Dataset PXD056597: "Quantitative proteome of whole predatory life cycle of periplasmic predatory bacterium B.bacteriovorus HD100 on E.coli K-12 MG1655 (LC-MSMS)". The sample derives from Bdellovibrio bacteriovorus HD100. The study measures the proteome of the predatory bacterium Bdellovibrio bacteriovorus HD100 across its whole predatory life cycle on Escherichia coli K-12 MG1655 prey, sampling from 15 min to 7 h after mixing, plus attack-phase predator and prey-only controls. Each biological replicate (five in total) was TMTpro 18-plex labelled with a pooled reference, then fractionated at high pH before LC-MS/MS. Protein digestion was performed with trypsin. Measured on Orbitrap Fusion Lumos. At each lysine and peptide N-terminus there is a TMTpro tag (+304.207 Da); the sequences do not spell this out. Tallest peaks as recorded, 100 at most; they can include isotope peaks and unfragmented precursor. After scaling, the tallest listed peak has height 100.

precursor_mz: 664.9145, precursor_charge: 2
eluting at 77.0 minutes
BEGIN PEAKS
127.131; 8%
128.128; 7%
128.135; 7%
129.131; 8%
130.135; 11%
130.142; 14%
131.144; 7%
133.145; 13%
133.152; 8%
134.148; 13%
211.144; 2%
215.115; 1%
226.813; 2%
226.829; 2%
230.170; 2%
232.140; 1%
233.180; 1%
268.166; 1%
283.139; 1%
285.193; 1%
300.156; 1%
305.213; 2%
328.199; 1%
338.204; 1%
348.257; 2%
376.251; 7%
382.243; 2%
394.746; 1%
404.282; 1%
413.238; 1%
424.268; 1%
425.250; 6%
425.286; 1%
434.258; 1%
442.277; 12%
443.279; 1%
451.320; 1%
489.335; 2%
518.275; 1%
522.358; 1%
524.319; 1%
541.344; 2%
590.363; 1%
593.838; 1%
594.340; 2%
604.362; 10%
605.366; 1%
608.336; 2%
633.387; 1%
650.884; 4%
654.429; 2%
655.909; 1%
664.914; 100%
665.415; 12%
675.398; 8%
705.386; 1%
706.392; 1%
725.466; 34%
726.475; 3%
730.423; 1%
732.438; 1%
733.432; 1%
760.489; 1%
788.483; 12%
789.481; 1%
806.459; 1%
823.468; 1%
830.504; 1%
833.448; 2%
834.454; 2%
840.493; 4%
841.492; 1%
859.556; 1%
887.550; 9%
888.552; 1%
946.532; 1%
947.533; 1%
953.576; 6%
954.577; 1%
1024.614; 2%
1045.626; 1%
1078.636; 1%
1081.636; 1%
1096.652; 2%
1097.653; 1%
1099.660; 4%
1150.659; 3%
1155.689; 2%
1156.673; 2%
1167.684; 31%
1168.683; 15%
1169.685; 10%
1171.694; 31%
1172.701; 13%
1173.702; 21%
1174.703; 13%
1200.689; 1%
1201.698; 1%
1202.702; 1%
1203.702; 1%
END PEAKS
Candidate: AIDALVPIGR
Confidence in the match: 0.99
Mods: only the fixed ones
Monoisotopic mass: 1327.8148 Da
Error: -0.3 ppm
Intensity explained: 64%
Taxon: Bdellovibrio bacteriovorus
Measured neutral mass: 1327.814 Da
Ion assignments: 664.914 is p++; 725.466 is y7; 130.142 is tag reporter; 133.145 is tag reporter; 134.148 is tag reporter; 788.483 is b5; 665.415 is p++ isotope; 442.277 is y4; 130.135 is tag reporter; 604.362 is b3; 887.550 is b6; 133.152 is tag reporter; 127.131 is tag reporter; 129.131 is tag reporter; 675.398 is b4; 128.128 is tag reporter; 131.144 is tag reporter; 128.135 is tag reporter; 376.251 is b1; 425.250 is y4-NH3; 953.576 is y9; 840.493 is y8; 726.475 is y7 isotope; 489.335 is b2; 348.257 is a1; 541.344 is y5; 305.213 is intact tag; 211.144 is internal PI; 654.429 is y6; 760.489 is a5; 232.140 is y2; 655.909 is p-H2O++; 300.156 is internal IDA; 215.115 is y2-NH3; 605.366 is b3 isotope; 789.481 is b5 isotope; 268.166 is internal PIG; 859.556 is a6; 328.199 is y3-NH3; 823.468 is y8-NH3; 954.577 is y9 isotope; 888.552 is b6 isotope; 524.319 is y5-NH3; 443.279 is y4 isotope; 413.238 is internal IDAL; 424.268 is y4-H2O; 841.492 is y8 isotope
Probably co-isolated: VWDQIPANIQAK/3 at m/z 664.39, with 451.320 is y1; 522.358 is y2; 590.363 is b2; 705.386 is b3; 833.448 is b4; 946.532 is b5; 1045.626 is y7